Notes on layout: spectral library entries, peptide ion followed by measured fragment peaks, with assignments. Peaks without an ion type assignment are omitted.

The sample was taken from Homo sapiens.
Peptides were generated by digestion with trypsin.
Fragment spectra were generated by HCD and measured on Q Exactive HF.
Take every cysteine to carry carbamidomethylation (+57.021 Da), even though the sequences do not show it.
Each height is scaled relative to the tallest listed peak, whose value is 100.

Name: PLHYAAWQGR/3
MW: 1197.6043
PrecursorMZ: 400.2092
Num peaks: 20
101.071 13 Q immonium
110.071 58 H immonium
112.087 4 R-NH3 immonium
136.076 100 Y immonium
158.092 13 y1-NH3
159.091 67 W immonium
174.605 4 b3++
175.119 55 y1
232.140 27 y2
256.136 8 b4++
265.128 8 y4-NH3++
291.655 8 b5++
343.169 20 y3-NH3
348.203 32 b3
360.195 40 y3
511.266 12 b4
546.278 29 y4
582.307 11 b5
617.311 18 y5
653.340 10 b6
Estimated confidence: 0.99

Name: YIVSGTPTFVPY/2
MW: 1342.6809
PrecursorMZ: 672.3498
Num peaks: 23
120.081 15 F immonium
136.076 17 Y immonium
159.078 1 internal-GT
171.113 5 internal-TP-CO
181.097 3 internal-TP-H2O
182.081 2 y1
187.108 1 internal-VS
197.128 1 internal-VP
199.107 3 internal-TP
249.160 8 a2
277.155 8 b2
279.134 100 y2
328.164 4 internal-PTF-H2O
346.177 7 internal-PTF
376.223 2 b3
378.202 2 y3
445.245 5 b4-H2O
593.328 2 a6
603.314 3 b6-H2O
608.307 3 y5-H2O
621.322 2 b6
948.484 2 b9-H2O
1047.555 1 b10-H2O
Estimated confidence: 0.99